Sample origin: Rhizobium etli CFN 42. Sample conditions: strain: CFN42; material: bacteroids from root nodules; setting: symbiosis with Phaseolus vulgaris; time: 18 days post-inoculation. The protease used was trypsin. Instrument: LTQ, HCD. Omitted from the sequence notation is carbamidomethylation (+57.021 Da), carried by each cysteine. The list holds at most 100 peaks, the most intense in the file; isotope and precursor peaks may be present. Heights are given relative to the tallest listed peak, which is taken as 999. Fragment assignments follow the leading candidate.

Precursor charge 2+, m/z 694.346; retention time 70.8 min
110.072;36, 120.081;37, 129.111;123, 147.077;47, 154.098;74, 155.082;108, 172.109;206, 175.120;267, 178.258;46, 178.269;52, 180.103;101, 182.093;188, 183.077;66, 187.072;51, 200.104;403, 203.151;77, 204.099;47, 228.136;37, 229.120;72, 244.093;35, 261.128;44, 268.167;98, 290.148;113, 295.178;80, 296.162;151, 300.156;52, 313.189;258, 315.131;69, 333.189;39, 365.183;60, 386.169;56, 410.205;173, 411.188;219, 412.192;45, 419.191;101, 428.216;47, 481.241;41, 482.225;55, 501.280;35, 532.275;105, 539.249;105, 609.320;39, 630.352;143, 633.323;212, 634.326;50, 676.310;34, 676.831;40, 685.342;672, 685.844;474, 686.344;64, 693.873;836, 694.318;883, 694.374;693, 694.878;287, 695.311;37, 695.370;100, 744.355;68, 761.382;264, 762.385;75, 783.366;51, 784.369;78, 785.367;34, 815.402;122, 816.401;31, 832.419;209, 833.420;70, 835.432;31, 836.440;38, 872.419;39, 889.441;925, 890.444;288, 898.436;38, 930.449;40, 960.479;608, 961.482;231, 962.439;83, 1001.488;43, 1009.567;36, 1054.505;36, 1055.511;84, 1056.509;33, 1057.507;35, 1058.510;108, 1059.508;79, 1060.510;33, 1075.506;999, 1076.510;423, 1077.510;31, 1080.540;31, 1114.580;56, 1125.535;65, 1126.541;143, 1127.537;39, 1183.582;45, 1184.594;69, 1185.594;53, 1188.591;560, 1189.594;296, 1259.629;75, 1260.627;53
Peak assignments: y1 +R at 175.12, y2 +D at 290.15, y3 +E at 419.19, y4 +L at 532.28, y5 +T at 633.32, y6 +Q at 761.38, y7 +A at 832.42, y8 +G at 889.44, y9 +A at 960.48, y10 +D at 1075.51, y11 +I at 1188.59, y12 +A at 1259.63, b2 +QA at 200.10, b3 +I at 313.19, b4 +D at 428.22, y6-NH3 at 744.36, y8-NH3 at 872.42, b2-H2O at 182.09, b2-NH3 at 183.08, b3-H2O at 295.18, b3-NH3 at 296.16, b4-H2O at 410.21, b4-NH3 at 411.19, b5-H2O at 481.24, b5-NH3 at 482.23, b6-NH3 at 539.25, b11-H2O at 1080.54, a2 at 172.11, p-H2O²⁺ at 685.34, int(DA) at 187.07, int(ID) at 229.12, int(DAG) at 244.09, int(AID) at 300.16, int(DAGA) at 315.13, b4-NH3 iso1 at 412.19, y5 iso1 at 634.33, p-H2O²⁺ iso1 at 685.84, p-H2O²⁺ iso2 at 686.34, y6 iso1 at 762.39, y7 iso1 at 833.42, y8 iso1 at 890.44, y9 iso1 at 961.48, y10 iso1 at 1076.51, y10 iso2 at 1077.51, y11 iso1 at 1189.59, y12 iso1 at 1260.63
Candidates, best first:
#1 QAIDAGAQTLEDR (very strong, 99%)
PTMs: none; Elemental formula: C56H94N18O23; Share of listed intensity explained: 63%; Cleavages seen: 12 of 12; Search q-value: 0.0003; Source protein: Hypothetical conserved protein (RHE_CH02340, Q2K7R6); Location: 1292-1304; Protein's organism: Rhizobium etli; Order taken from the database: none